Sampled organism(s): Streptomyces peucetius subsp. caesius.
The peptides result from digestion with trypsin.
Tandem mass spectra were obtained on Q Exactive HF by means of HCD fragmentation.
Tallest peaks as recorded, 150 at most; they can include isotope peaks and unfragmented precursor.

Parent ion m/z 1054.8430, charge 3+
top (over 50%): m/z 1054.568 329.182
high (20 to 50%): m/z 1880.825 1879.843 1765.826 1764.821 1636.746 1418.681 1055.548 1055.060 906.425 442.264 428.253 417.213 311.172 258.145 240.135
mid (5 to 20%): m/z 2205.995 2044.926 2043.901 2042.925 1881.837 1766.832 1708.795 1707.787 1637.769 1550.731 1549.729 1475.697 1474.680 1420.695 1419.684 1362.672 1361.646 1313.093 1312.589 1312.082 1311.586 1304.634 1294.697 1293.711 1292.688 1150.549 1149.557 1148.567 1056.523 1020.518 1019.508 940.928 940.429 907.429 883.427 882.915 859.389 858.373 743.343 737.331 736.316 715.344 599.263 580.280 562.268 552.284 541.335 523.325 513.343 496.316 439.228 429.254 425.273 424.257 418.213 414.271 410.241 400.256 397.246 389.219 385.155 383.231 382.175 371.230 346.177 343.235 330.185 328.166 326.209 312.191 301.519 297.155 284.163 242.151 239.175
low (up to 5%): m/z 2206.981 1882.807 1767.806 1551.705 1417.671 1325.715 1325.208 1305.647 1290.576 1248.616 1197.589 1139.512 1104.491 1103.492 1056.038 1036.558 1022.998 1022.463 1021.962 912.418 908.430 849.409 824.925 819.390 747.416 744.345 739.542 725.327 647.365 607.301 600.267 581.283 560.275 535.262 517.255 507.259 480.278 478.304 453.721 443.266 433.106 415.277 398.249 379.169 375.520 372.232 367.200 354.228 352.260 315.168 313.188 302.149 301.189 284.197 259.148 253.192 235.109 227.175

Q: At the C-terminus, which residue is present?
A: Arginine, symbol R.

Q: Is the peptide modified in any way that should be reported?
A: The answer is yes: deamidation on N13 and carbamidomethylation on C27.

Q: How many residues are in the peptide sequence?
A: A total of 30 residues.

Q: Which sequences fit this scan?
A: LSGLAVPTFAYYN[+0.9840]GASMGGGVEIGLHC[+57.0215]TYR [0.99]

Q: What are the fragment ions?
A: y3 = 439.228, y4 = 599.263, y5 = 736.316, y6 = 849.409, y7 = 906.425, y7(2+) = 453.721, y8 = 1019.508, y9 = 1148.567, y11 = 1304.634, y12 = 1361.646, y13 = 1418.681, y14 = 1549.729, y15 = 1636.746, y16 = 1707.787, y17 = 1764.821, y17(2+) = 882.915, y18 = 1879.843, y18(2+) = 940.429, y19 = 2042.925, y19(2+) = 1021.962, y20 = 2205.995, y20(2+) = 1103.492, y24(2+) = 1311.586, b3 = 258.145, b4 = 371.230, b5 = 442.264, b6 = 541.335, b27(2+) = 1362.672, b3-H2O = 240.135, b5-H2O = 424.257, b6-H2O = 523.325, a4 = 343.235, a5 = 414.271, a6 = 513.343, AY internal = 235.109, GLA internal = 242.151, LAV internal = 284.197, PTF-H2O internal = 328.166, SGLA internal = 329.182, PTF internal = 346.177, FAY internal = 382.175, PTFA internal = 417.213, PTFAY internal = 580.280, PTFAYY internal = 743.343, b3 13C = 259.148, SGLA internal 13C = 330.185, b4 13C = 372.232, a5 13C = 415.277, PTFA internal 13C = 418.213, b5 13C = 443.266, PTFAY internal 13C = 581.283, y4 13C = 600.267, PTFAYY internal 13C = 744.345, y7 13C = 907.429, y7 13C2 = 908.430, y18(2+) 13C = 940.928, y8 13C = 1020.518, y19(2+) 13C = 1022.463, y11 13C = 1305.647, y24(2+) 13C = 1312.082, y24(2+) 13C2 = 1312.589, y24(2+) 13C3 = 1313.093, y13 13C = 1419.684, y13 13C2 = 1420.695, y14 13C = 1550.731, y16 13C = 1708.795, y17 13C = 1765.826, y17 13C2 = 1766.832, y20 13C = 2206.981

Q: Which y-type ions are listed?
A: y3, y4, y5, y6, y7, y8, y9, y11, y12, y13, y14, y15, y16, y17, y18, y19, y20 and y24.

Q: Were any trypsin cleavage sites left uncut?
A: None present.